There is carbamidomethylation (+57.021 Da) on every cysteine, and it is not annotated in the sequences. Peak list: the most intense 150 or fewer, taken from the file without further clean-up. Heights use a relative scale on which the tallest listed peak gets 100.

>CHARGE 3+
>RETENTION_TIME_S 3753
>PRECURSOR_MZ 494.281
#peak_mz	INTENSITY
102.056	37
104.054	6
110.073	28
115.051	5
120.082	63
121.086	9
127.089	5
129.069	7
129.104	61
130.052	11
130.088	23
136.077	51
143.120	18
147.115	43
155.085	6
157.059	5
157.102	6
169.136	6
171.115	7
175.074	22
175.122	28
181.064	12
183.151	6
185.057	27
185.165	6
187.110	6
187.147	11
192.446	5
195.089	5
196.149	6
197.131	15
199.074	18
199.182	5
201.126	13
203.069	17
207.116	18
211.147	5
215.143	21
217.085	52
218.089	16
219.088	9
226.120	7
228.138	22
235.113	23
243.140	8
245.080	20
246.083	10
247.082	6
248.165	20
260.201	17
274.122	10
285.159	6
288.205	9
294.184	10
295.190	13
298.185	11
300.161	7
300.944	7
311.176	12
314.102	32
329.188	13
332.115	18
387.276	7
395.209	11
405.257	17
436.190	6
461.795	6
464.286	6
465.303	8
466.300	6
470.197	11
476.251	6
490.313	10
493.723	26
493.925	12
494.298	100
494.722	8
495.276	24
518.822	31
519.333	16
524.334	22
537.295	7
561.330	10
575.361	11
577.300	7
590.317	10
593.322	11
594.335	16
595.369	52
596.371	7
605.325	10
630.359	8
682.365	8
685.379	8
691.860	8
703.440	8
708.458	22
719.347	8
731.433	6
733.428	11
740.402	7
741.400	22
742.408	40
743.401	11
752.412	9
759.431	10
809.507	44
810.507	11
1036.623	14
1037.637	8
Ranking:
1) DSEIGGITIAHVIR	99%
Chemical formula: C64H109N19O21; Calculated mass: 1479.8045 Da; Intensity explained: 30%; Cleavages seen: 12 of 13; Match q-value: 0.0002; Organism: Homo sapiens; Neutral mass: 1479.821 Da; Peptide ends: one end was not made by the enzyme; Residues the ladder does not order: D1-S2
Annotated peaks: 102.056: immonium E | 110.073: immonium H | 175.074: a(2) | 175.122: y(1) | 185.057: b(2)-H2O | 203.069: b(2) | 228.138: int. IGG | 288.205: y(2) | 298.185: y(5) 2+ | 314.102: b(3)-H2O | 329.188: int. GGIT | 332.115: b(3) | 387.276: y(3) | 405.257: y(7) 2+ | 461.795: y(8) 2+ | 490.313: y(9) 2+ | 518.822: y(10) 2+ | 524.334: y(4) | 575.361: y(11) 2+ | 595.369: y(5) | 596.371: y(5) M+1 | 708.458: y(6) | 809.507: y(7) | 810.507: y(7) M+1 | 1036.623: y(10)

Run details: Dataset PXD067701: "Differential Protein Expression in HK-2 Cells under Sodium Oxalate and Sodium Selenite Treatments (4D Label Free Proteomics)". The sample under study is from Homo sapiens. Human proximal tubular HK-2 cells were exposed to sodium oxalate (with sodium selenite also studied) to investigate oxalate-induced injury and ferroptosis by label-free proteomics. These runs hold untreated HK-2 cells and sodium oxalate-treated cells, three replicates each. Recorded for this sample: strain: HK-2; material: cells; treatment: sodium oxalate. Protein cleavage by trypsin. The measurements used Q Exactive as the mass spectrometer and HCD for fragmentation.